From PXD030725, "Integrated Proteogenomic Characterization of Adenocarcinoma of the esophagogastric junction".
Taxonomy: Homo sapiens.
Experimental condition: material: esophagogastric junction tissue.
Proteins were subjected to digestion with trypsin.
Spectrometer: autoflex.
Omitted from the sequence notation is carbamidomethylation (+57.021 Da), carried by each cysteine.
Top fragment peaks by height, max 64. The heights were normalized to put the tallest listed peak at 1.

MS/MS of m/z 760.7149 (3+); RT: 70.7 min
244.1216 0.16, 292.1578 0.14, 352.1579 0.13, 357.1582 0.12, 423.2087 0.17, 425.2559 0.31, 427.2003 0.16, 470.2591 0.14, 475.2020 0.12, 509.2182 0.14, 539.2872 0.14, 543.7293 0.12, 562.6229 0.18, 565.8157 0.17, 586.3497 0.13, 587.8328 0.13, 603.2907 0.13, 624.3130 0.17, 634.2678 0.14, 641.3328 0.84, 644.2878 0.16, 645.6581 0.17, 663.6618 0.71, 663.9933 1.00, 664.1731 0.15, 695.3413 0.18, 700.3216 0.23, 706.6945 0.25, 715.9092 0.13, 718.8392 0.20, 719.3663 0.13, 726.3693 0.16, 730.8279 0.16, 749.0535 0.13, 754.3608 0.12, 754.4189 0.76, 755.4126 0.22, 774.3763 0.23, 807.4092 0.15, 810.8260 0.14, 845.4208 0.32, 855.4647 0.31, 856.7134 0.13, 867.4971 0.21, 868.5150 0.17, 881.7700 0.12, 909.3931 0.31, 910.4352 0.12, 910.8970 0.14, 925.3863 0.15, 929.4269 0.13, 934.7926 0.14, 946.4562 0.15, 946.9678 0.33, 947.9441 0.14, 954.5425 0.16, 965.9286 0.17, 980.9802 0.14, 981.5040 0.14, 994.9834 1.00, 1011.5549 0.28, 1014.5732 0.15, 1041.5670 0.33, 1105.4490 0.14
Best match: YKPPNAEEFYSSLISEIHR (0.99)
PTMs: none; Backbone bonds with an ion: 9 of 18; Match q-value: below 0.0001; Protein: FAST kinase domain-containing protein 5, mitochondrial (FASTKD5, Q7L8L6); Termini: one end was not made by the enzyme; Order not fixed by the main ion series: Y1-K2, P4-E8, F9-Y10, S15-E16, I17-R19
Marked peaks: y3 (425.2559) | y5-NH3 (624.3130) | y5 (641.3328) | y17^3 (663.6618) | y17^3 13C (663.9933) | y6 (754.4189) | y7 (867.4971) | b8 (929.4269) | y16^2 (946.4562) | y8 (954.5425) | y17^2 (994.9834) | y9 (1041.5670)